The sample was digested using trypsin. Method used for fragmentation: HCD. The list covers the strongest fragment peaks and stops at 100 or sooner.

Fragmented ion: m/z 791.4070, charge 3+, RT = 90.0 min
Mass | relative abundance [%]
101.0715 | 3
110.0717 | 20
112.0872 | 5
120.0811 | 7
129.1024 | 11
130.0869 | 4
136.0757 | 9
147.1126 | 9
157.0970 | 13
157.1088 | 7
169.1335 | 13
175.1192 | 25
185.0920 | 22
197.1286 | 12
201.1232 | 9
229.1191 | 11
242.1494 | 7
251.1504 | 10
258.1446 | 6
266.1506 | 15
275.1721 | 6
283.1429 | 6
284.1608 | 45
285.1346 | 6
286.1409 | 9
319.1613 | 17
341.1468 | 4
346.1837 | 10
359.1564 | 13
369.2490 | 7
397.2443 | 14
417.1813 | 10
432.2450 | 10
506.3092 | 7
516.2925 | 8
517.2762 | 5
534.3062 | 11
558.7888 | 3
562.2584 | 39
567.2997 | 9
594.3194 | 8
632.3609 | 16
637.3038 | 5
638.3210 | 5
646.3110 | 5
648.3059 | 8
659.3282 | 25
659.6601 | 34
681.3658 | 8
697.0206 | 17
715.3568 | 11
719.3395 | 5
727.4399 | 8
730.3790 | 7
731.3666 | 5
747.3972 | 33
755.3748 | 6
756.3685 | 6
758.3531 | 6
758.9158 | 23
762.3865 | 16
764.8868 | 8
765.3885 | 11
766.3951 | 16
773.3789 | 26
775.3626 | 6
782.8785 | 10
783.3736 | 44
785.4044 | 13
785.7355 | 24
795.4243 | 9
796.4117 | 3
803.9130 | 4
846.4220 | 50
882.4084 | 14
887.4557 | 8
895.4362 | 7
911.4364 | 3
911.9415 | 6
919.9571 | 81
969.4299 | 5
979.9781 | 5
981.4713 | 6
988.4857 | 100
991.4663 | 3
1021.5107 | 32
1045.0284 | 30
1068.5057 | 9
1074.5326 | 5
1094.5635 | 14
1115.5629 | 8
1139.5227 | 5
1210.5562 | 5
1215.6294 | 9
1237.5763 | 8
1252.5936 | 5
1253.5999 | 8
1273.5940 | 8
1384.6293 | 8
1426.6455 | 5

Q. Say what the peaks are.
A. 175.1192 y1, 567.2997 y5, 766.3951 y8, 895.4362 y9, 1273.5940 y13, 637.3038 y13^2, 715.3568 y14^2, 764.8868 y15^2, 846.4220 y16^2, 919.9571 y17^2, 988.4857 y18^2, 1045.0284 y19^2, 697.0206 y19^3, 1094.5635 y20^2, 185.0920 b2, 284.1608 b3, 397.2443 b4, 534.3062 b5, 681.3658 b6, 803.9130 b14^2, 157.1088 y1-18, 346.1837 y7-18^2, 911.4364 y17-17^2, 979.9781 y18-17^2, 266.1506 b3-18, 516.2925 b5-18, 730.3790 b13-18^2, 157.0970 a2, 369.2490 a4, 506.3092 a5, 785.4044 p-18^3, 785.7355 p-17^3, 169.1335 int. PV-28, 197.1286 int. PV, 251.1504 int. LH, 285.1346 int. HF, 110.0717 immonium H, 112.0872 immonium R-17, 120.0811 immonium F, 136.0757 immonium Y, 765.3885 y15^2 M+1, 911.9415 y17-17^2 M+1

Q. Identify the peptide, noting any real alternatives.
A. SPVLHFYVRPSGHEGAAPGHTR (99%)